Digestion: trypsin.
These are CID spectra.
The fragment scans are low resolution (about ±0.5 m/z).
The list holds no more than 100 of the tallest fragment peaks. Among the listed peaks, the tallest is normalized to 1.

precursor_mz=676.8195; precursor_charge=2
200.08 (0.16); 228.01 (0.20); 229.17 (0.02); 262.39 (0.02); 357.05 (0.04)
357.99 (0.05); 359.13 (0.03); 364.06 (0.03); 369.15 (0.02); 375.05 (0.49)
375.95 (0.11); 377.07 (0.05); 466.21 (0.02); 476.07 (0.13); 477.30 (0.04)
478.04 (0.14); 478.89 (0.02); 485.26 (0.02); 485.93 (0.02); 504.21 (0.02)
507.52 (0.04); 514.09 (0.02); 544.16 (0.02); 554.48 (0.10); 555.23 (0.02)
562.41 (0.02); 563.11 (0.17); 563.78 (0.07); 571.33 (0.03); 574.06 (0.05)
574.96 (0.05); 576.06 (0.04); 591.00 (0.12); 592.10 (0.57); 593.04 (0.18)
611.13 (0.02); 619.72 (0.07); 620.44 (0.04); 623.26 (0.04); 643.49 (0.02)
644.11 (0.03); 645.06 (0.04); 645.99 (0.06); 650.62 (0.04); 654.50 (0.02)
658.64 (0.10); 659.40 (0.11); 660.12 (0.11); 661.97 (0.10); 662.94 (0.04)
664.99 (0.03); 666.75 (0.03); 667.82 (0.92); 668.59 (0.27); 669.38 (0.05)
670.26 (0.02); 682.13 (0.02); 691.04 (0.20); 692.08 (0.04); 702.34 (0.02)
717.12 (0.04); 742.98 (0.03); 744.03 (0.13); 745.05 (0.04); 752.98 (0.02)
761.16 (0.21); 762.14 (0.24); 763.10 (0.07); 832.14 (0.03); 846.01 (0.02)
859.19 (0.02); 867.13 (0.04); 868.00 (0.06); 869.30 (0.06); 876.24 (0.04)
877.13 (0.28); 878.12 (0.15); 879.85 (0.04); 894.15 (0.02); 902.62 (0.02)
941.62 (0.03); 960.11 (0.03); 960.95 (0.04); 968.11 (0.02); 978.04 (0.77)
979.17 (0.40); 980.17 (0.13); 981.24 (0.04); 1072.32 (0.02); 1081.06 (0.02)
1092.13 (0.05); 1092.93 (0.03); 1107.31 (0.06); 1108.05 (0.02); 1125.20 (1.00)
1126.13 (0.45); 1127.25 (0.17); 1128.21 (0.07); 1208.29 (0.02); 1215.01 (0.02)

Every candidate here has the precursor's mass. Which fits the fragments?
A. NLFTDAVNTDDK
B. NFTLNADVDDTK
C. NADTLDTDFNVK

The answer is A.

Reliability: high
Identified fragments: 1125.20 (y10), 667.82 (prec-H2O 2+), 978.04 (y9), 592.10 (y5), 375.05 (b3), 1126.13 (y10 M+1), 979.17 (y9 M+1), 877.13 (y8), 762.14 (y7), 761.16 (b7), 691.04 (y6), 228.01 (b2), 593.04 (y5 M+1), 563.11 (a5 or y10 2+), 200.08 (a2), 878.12 (y8 M+1), 478.04 (y4), 744.03 (b7-NH3 or y7-H2O), 476.07 (b4), 591.00 (b5), 375.95 (b3 M+1), 661.97 (b6), 763.10 (y7 M+1), 1107.31 (y10-H2O), 357.99 (b3-NH3), 645.06 (b6-NH3), 692.08 (y6 M+1), 662.94 (b6 M+1), 357.05 (b3-H2O), 644.11 (b6-H2O), 478.89 (y4 M+1), 859.19 (y8-H2O)